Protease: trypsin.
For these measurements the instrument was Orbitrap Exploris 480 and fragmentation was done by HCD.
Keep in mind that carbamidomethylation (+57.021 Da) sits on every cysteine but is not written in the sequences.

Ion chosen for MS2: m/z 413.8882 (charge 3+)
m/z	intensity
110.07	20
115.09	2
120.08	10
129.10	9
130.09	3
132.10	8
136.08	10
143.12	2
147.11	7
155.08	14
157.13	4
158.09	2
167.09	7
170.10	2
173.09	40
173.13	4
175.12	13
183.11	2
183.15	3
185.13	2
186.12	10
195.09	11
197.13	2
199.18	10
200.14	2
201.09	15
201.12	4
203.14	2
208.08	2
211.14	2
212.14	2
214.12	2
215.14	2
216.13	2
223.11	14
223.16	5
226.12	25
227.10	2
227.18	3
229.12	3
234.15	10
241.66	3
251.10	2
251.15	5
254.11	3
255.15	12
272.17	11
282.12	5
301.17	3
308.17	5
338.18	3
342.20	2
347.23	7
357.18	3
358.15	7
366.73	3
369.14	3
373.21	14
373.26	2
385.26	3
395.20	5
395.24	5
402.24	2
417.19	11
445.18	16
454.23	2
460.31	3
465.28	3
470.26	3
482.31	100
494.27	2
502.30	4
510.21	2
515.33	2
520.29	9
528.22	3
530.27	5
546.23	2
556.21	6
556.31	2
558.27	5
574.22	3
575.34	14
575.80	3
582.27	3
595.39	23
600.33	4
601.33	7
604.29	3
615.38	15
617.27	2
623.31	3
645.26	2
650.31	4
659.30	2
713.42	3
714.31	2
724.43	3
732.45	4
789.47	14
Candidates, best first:
#1 AESYGHIPLPR (0.99)
Modifications: none
Formula: C56H86N16O16
Calculated mass: 1238.6408 Da
Error: +1.6 ppm
Bonds covered: 8 of 10
Neutral mass: 1238.643 Da
Order taken from the database: A1-E2, S3-Y4
Assigned peaks:
- immonium H, 110.07
- immonium Y, 136.08
- y1-NH3, 158.09
- internal GH-CO, 167.09
- a2, 173.09
- y1, 175.12
- internal IP-CO, 183.15
- internal GH, 195.09
- b2, 201.09
- internal IP, 211.14
- internal SY-CO, 223.11
- internal HI-CO, 223.16
- y4²⁺, 241.66
- internal SY, 251.10
- internal HI, 251.15
- y2-NH3, 255.15
- y2, 272.17
- internal GHI, 308.17
- internal YGH, 358.15
- y6²⁺, 366.73
- y3, 385.26
- y7²⁺, 395.24
- internal SYGH, 445.18
- y4-NH3, 465.28
- y4, 482.31
- y9²⁺, 520.29
- y10-H2O²⁺, 575.80
- y5, 595.39
- a6, 617.27
- b6, 645.26
- y6, 732.45
- y7, 789.47